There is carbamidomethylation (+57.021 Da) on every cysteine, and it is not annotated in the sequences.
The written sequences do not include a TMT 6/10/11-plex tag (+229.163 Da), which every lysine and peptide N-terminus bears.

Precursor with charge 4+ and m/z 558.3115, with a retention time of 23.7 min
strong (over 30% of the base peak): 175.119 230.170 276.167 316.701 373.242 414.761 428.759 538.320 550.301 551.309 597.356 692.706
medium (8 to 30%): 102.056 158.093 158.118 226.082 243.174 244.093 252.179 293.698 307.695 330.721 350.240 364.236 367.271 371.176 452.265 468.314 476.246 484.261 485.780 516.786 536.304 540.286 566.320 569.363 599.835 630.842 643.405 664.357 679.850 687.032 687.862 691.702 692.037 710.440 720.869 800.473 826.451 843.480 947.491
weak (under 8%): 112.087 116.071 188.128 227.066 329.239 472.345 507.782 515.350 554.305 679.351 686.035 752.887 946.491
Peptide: VRELENEVENEQKR - secure
PTMs: only the fixed ones; Molecular formula: C88[13C]8H162N26[15N]2O32; Monoisotopic mass: 2229.2119 Da; Explained intensity: 44%; Cleavages seen: 11 of 13; Taxon: Mus musculus; Neutral mass: 2229.217 Da; Residues whose order the peaks leave open: N10-E11, Q12-K13
Interpreted peaks: immonium E 102.056, immonium R-NH3 112.087, y1-NH3 158.093, y1 175.119, cleaved tag 230.170, b2²⁺ 243.174, b3²⁺ 307.695, b1 329.239, y3²⁺ 330.721, b4²⁺ 364.236, b5²⁺ 428.759, y5²⁺ 452.265, b2-NH3 468.314, b6²⁺ 485.780, y6-H2O²⁺ 507.782, y2-NH3 515.350, y6²⁺ 516.786, b7²⁺ 550.301, y7²⁺ 566.320, b3-NH3 597.356, b8²⁺ 599.835, y8²⁺ 630.842, y3-NH3 643.405, b9²⁺ 664.357, y9-NH3²⁺ 679.351, y9-NH3²⁺+i 679.850, b13³⁺ 686.035, y9²⁺ 687.862, b4-NH3 710.440

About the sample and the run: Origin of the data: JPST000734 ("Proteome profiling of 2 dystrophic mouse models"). The sample was taken from Mus musculus. Sample conditions: strain: C57BL/6 background; material: tibialis anterior muscle; health: mixed: healthy and Duchenne muscular dystrophy models; time: 16 weeks of age; multiplexed genotypes: wild type, mdx, mdx52 (3 mice each); fraction: IEF fraction 56. The digestion used trypsin. Data were collected with HCD fragmentation on Q Exactive.